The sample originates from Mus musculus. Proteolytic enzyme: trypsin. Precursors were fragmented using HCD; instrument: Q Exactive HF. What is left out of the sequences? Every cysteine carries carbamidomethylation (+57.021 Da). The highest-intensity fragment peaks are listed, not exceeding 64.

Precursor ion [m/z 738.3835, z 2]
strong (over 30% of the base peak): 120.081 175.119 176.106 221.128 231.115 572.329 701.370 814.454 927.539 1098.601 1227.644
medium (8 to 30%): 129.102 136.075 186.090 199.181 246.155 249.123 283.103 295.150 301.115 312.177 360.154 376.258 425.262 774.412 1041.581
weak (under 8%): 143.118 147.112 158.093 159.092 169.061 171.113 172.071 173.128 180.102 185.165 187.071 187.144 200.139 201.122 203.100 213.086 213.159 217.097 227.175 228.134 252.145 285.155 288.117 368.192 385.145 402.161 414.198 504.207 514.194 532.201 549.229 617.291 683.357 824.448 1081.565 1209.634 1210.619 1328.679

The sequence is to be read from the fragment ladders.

Precursor m/z 738.3835, charge 2+, neutral mass 1474.752 Da.

y series, reading in from the C-terminus, initial value water plus a proton (19.018):
y1 175.119: +156.101 = R
y2 312.177: +137.058 = H
y3 425.262: +113.085 = L/I
y4 572.329: +147.067 = F
y5 701.370: +129.041 = E
y6 814.454: +113.084 = L/I
y7 927.539: +113.085 = L/I
y8 1041.581: +114.042 = N
y9 1098.601: +57.020 = G
y10 1227.644: +129.043 = E
The last y ion falls 248.12 short of MH+, which corresponds to possibly F + T

Starting from a proton (1.007), the b series reads from the N-terminus:
b2 249.123: +248.116 = possibly F + T
b(n) 549.229: +300.106 = possibly H + Y, or N + W

Result: <gap 248.116>EGNLLEFLHR, incomplete where a mass is shown. Each L may be isoleucine.

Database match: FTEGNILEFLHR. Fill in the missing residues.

Gap 248.116 -> FT (248.116)
The peptide's calculated mass is 1474.757 Da.

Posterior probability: 0.99
Assignments: 120.081 = immonium F; 158.093 = y1-17; 169.061 = int EG-18; 172.071 = int GN; 175.119 = y1; 187.071 = int EG; 199.181 = int IL-28; 200.139 = int NI-28; 221.128 = a2; 227.175 = int IL; 228.134 = int NI; 231.115 = b2-18; 249.123 = b2; 283.103 = int EGN-18; 285.155 = int GNI; 288.117 = int TEG; 295.150 = y2-17; 301.115 = int EGN; 312.177 = y2; 360.154 = b3-18; 402.161 = int TEGN; 414.198 = int EGNI; 425.262 = y3; 532.201 = b5-17; 549.229 = b5; 572.329 = y4; 683.357 = y5-18; 701.370 = y5; 814.454 = y6; 927.539 = y7; 1041.581 = y8; 1098.601 = y9; 1209.634 = y10-18; 1210.619 = y10-17; 1227.644 = y10